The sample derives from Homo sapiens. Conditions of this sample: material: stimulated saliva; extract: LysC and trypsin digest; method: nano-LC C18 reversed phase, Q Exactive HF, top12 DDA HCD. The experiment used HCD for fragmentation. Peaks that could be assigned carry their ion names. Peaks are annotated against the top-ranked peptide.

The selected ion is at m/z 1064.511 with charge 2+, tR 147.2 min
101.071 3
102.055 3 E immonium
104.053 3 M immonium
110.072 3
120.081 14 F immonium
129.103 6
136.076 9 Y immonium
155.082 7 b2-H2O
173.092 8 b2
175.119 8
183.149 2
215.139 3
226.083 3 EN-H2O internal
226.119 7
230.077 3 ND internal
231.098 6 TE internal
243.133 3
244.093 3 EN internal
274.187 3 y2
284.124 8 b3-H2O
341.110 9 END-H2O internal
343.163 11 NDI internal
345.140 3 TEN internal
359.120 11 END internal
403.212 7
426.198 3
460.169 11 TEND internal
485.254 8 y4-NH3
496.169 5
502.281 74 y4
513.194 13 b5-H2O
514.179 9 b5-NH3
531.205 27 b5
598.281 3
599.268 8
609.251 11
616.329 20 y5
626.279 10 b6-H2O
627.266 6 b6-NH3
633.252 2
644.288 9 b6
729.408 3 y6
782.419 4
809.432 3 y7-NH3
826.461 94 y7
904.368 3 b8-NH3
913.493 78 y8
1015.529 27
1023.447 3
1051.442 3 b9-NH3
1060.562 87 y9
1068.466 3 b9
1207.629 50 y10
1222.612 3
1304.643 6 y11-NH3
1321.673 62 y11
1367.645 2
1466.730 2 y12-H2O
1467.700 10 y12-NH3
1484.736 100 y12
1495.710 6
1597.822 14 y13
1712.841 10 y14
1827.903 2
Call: ATENDIYNFFSPLNPMRV (confident, 99%)
Formula: C96H142N24O29S | Monoisotopic mass: 2127.0095 Da | Backbone bonds with an ion: 13 of 17 | Species: Homo sapiens